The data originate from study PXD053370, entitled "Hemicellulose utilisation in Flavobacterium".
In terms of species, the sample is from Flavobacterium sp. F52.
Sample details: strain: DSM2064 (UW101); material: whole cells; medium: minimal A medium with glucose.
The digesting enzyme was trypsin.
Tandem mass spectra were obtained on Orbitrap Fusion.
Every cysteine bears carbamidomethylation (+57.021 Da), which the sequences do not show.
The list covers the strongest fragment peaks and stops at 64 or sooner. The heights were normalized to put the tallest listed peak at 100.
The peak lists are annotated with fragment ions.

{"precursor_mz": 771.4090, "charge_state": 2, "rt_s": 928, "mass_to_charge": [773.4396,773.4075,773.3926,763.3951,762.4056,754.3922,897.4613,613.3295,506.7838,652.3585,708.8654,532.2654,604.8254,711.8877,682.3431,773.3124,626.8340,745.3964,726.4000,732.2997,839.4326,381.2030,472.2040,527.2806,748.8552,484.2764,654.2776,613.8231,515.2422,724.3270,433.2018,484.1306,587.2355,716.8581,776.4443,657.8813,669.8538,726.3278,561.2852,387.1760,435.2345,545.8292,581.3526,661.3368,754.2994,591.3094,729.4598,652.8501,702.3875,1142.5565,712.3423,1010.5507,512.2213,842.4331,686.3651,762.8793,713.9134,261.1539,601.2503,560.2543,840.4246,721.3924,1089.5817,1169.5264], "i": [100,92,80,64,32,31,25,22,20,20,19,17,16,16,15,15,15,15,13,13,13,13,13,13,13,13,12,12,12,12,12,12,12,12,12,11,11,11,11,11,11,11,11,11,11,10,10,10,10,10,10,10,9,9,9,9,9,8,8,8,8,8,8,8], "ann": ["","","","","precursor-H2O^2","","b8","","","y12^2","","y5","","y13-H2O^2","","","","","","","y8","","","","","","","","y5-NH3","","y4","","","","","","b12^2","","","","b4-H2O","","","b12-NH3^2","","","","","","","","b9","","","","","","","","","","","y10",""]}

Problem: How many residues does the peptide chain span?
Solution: The peptide is 14 residues long.

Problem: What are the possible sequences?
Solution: THTLHLGHIVDNGK
Conf.: firm

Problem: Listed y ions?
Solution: y4, y5, y8, y10 and y12.